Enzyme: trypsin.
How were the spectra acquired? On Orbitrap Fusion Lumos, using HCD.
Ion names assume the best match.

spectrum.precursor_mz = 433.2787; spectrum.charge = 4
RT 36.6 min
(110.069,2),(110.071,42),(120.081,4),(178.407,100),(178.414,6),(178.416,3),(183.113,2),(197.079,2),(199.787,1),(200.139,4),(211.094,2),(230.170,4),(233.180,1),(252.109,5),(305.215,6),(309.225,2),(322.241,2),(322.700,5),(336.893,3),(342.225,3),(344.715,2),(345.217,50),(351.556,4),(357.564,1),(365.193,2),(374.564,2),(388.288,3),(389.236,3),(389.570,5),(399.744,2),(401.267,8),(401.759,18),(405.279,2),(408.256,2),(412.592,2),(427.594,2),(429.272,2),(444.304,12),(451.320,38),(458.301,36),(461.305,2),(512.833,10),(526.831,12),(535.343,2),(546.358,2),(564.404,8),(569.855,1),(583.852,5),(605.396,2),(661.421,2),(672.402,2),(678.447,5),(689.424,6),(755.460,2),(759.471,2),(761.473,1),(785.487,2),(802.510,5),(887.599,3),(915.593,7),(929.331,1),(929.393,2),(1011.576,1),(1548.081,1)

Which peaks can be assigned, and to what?
451.320 y1
564.404 y2
678.447 y3
408.256 y4++
689.424 b3
345.217 b3++
802.510 b4
401.759 b4++
915.593 b5
458.301 b5++
526.831 b6++
351.556 b6+++
583.852 b7++
389.570 b7+++
399.744 y4-NH3++
569.855 y7-H2O++
672.402 b3-NH3
785.487 b4-NH3
887.599 a5
252.109 internal HN
365.193 internal IHN
110.071 Imm-H
305.215 whole tag

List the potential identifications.
(tmtpro)-RIDIIHNLK(tmtpro)
P(correct): 0.99
Lower-ranked matches: none

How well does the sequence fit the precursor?
Calculated m/z 433.2788 implies an error of -0.2 ppm.